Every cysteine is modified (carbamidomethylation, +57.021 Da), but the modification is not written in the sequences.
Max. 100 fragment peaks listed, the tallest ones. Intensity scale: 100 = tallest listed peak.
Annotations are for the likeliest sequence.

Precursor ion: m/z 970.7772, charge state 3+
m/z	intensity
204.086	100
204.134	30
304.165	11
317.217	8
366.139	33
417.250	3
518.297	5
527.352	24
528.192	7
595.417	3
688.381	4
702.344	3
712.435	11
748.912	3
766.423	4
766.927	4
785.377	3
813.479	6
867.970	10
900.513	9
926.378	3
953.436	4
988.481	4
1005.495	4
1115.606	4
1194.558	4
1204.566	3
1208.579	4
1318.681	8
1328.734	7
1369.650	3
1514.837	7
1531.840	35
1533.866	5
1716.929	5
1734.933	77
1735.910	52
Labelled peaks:
oxonium HexNAc 204.086
y2 204.134
b3 304.165
y3 317.217
oxonium HexHexNAc 366.139
b4 417.250
b5 518.297
y5 527.352
oxonium Hex2HexNAc 528.192
y13(2+) 688.381
b7-17 702.344
y7 712.435
Y0(2+) 766.423
Y0(2+) M+1 766.927
y8 813.479
Y1(2+) 867.970
y9 900.513
b10-17 988.481
b10 1005.495
y11 1115.606
Y0 1531.840
Y1 1734.933
Top candidate: GVFITN[Glycan:HexNAc2Hex6]STGQPLIGK
Estimated confidence: 90%
Competing matches: none
Mods: an N-glycan of composition HexNAc2Hex6 on N6
Molecular formula: C121H200N20O61
Monoisotopic mass: 2909.3163 Da
Precursor error: -2.2 ppm
Explained intensity: 78%
Backbone bonds with an ion: 10 of 14
Precursor neutral mass: 2909.310 Da
Order not shown by the fragments: G1-V2, G9-Q10, P11-L12, G14-K15

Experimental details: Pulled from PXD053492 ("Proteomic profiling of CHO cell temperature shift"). The origin of the sample is Cricetulus griseus. Experimental condition: strain: CHO-K1 (monoclonal antibody producing); material: cells; medium: SFM-II; treatment: temperature shift to 31 °C. Protein cleavage by trypsin. Note that the data were acquired on Orbitrap Eclipse with HCD fragmentation.